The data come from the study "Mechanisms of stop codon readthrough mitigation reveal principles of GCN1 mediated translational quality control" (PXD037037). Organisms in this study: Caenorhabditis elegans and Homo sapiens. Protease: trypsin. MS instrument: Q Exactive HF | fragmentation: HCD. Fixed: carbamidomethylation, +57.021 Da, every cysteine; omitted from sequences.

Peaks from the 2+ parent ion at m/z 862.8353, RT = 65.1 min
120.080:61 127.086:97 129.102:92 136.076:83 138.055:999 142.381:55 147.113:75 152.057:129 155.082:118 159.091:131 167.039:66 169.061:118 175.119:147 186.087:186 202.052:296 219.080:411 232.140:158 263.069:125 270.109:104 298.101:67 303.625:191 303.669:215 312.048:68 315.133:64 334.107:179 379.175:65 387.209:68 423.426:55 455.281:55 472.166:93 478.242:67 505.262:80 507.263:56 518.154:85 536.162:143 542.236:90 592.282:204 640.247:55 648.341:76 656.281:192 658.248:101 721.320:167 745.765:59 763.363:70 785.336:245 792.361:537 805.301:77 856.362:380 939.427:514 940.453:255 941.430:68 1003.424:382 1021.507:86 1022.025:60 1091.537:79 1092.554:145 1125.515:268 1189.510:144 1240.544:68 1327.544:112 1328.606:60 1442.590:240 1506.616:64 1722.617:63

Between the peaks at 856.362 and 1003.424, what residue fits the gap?
The two peaks differ by 147.062; this matches phenylalanine (F), residue mass 147.068.

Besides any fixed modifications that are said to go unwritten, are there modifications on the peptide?
Yes; oxidation on M2 and oxidation on M12.

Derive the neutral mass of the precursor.
A neutral mass of 1723.656 Da follows from (m/z − 1.00728) × 2.

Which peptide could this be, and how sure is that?
AM[Oxidation]DSDWFAENYM[Oxidation]GR (confidence 99%)

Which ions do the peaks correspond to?
792.361 = y7-64, 939.427 = y8-64, 219.080 = b2, 1003.424 = y8, 856.362 = y7, 1125.515 = y9-64, 1442.590 = y12-64, 592.282 = y5-64, 656.281 = y5, 334.107 = b3, 232.140 = y2, 175.119 = y1, 1189.510 = y9, 536.162 = b5, 159.091 = imm(W), 155.082 = b2-64, 270.109 = b3-64, 658.248 = b6-64, 472.166 = b5-64, 542.236 = y4, 518.154 = b5-18, 136.076 = imm(Y), 1240.544 = y10-64, 478.242 = y4-64, 379.175 = y3, 315.133 = int AEN, 120.080 = imm(F)

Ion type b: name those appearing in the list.
b2, b3 and b5.

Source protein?
Trifunctional enzyme subunit beta, mitochondrial (HADHB, P55084, Homo sapiens), residues 392 to 405.